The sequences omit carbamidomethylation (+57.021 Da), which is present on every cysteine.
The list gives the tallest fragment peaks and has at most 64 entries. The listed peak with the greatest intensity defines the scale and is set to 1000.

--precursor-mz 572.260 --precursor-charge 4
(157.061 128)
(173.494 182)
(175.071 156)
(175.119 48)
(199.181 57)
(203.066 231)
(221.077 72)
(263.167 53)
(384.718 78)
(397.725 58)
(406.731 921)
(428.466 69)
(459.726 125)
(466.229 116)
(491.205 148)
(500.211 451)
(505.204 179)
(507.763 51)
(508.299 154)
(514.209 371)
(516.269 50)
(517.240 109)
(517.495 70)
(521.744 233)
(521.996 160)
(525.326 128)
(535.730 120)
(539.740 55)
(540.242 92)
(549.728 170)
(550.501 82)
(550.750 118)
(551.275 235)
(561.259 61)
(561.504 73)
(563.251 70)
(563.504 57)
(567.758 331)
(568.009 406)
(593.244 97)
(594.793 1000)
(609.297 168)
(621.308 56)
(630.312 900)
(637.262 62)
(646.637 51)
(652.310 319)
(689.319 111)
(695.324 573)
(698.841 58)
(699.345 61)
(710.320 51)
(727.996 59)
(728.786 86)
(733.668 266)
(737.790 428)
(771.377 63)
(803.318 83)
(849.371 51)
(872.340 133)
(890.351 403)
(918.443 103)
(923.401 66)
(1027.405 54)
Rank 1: SDEEDRASHASSSDWTPRPR
Certainty: very high, 99%
Monoisotopic mass: 2285.0057 Da; Intensity explained: 81%; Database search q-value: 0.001; Source protein: NAD-dependent protein deacetylase sirtuin-1 (SIRT1, Q96EB6); Measured neutral mass: 2285.011 Da; Peptide ends: one end was not made by the enzyme
Peaks accounted for: 175.119 [y1 +R], 525.326 [y4 +PRP], 263.167 [y4²⁺], 406.731 [y6²⁺ +WT], 507.763 [y8²⁺ +SD], 551.275 [y9²⁺ +S], 594.793 [y10²⁺ +S], 630.312 [y11²⁺ +A], 698.841 [y12²⁺ +H], 466.229 [y12³⁺], 609.297 [y16³⁺], 652.310 [y17³⁺ +E], 695.324 [y18³⁺ +E], 521.744 [y18⁴⁺], 733.668 [y19³⁺ +D], 550.501 [y19⁴⁺], 203.066 [b2 +SD], 803.318 [b7], 890.351 [b8 +S], 1027.405 [b9 +H], 514.209 [b9²⁺], 549.728 [b10²⁺ +A], 593.244 [b11²⁺ +S], 737.790 [b14²⁺ +SSD], 508.299 [y4-NH3], 397.725 [y6-H2O²⁺], 621.308 [y11-H2O²⁺], 872.340 [b8-H2O], 505.204 [b9-H2O²⁺], 728.786 [b14-H2O²⁺], 175.071 [a2], 567.758 [precursor-H2O⁴⁺], 568.009 [precursor-NH3⁴⁺], 500.211 [internal DWTP], 521.996 [y18⁴⁺ 13C], 550.750 [y19⁴⁺ 13C], 699.345 [y12²⁺ 13C]

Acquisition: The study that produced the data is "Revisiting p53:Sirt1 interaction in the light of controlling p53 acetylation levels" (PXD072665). Species of origin: Homo sapiens. The study examines how the deacetylase Sirt1 binds and deacetylates the tumor suppressor p53, using recombinant proteins expressed in E. coli. Acetylated and non-acetylated p53 variants (monomeric, dimeric, tetrameric) were incubated with Sirt1 and analysed by native MS, time-resolved deacetylation LC-MS and DSBU cross-linking MS. The protease here was trypsin. Method used for fragmentation: HCD.